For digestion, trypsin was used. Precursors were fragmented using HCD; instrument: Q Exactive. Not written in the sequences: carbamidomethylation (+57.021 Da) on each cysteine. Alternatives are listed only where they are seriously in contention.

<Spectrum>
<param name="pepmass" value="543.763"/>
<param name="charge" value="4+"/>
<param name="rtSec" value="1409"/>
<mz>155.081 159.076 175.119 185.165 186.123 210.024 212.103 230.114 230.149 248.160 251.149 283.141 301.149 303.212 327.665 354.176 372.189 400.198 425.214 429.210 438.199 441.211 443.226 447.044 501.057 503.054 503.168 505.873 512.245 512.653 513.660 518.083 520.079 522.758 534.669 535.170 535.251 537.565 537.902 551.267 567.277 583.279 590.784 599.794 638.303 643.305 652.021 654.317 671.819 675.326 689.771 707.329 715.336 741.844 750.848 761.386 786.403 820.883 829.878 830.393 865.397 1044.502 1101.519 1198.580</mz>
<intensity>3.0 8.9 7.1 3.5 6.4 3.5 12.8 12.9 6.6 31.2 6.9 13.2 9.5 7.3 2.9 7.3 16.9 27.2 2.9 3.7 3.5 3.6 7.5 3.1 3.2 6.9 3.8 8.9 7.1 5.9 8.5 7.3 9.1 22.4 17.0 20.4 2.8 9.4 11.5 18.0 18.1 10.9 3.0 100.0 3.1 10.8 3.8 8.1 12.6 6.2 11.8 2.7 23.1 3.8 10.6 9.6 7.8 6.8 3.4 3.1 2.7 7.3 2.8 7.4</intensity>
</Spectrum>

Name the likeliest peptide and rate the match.
AASAAAASAASGSPGPGEGSAGGEKR
Assignment confidence: almost certain

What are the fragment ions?
155.08 -> int. PG | 159.08 -> int. AS | 175.12 -> y1 | 212.10 -> b3-H2O | 230.11 -> b3 | 283.14 -> b4-H2O | 301.15 -> b4 | 303.21 -> y2 | 354.18 -> b5-H2O | 372.19 -> b5 | 400.20 -> y13³⁺ | 425.21 -> b6-H2O | 429.21 -> y14³⁺ | 438.20 -> int. PGPGE | 443.23 -> b6 | 522.76 -> y11²⁺ | 551.27 -> y12²⁺ | 583.28 -> b8-H2O | 590.78 -> y13-H2O²⁺ | 599.79 -> y13²⁺ | 643.31 -> y14²⁺ | 654.32 -> b9-H2O | 671.82 -> y15²⁺ | 715.34 -> y16²⁺ | 741.84 -> y17-H2O²⁺ | 750.85 -> y17²⁺ | 761.39 -> y8 | 820.88 -> y19-H2O²⁺ | 829.88 -> y19²⁺ | 830.39 -> b11 | 865.40 -> y20²⁺ | 1044.50 -> y11 | 1101.52 -> y12 | 1198.58 -> y13

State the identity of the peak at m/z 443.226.
m/z 443.226 is due to b6, that is, the first 6 residues (AASAAA), charge 1+.

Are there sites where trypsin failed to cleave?
1; cleavage was missed after K25.